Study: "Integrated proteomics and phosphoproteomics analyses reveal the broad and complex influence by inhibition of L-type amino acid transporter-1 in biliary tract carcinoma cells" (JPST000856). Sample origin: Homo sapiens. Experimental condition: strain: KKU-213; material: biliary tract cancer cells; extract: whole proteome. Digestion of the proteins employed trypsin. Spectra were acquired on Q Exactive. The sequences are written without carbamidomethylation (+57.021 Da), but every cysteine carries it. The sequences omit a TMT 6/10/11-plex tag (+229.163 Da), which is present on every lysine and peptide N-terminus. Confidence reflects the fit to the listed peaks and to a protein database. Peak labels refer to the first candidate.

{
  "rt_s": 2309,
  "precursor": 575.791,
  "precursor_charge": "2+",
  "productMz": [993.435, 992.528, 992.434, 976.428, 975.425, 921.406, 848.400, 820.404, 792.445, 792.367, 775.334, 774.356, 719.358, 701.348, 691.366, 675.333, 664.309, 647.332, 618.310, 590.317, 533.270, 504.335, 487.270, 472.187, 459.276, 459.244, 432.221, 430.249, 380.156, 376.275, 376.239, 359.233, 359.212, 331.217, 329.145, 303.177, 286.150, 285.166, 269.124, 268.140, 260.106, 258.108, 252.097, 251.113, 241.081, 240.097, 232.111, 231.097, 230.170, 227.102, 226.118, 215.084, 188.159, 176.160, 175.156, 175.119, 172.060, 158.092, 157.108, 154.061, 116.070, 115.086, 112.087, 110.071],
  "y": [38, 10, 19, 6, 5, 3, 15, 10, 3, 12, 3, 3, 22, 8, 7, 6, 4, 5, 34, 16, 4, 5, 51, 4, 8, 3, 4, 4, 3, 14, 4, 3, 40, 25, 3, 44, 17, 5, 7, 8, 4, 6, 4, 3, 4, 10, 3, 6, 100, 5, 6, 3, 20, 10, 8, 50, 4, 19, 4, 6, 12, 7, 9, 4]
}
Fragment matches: y1 at 175.119, y2 at 303.177, y3 at 432.221, y4 at 533.270, y5 at 664.309, y6 at 792.367, b1 at 359.212, b2 at 487.270, b3 at 618.310, b4 at 719.358, b5 at 848.400, y1-H2O at 157.108, y1-NH3 at 158.092, y2-H2O at 285.166, y2-NH3 at 286.150, y6-H2O at 774.356, y6-NH3 at 775.334, b4-H2O at 701.348, a1 at 331.217, a2 at 459.276, a3 at 590.317, a4 at 691.366, a5 at 820.404, internal-TE at 231.097, internal-QM-CO at 232.111, internal-EQ-H2O at 240.097, internal-EQ at 258.108, internal-QM at 260.106, imm(R-NH3) at 112.087, whole tag at 230.170
Ranking:
- EQMTEQR [0.99]
PTMs: only the fixed ones
Intensity explained: 68%
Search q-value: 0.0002
Order not shown by the fragments: none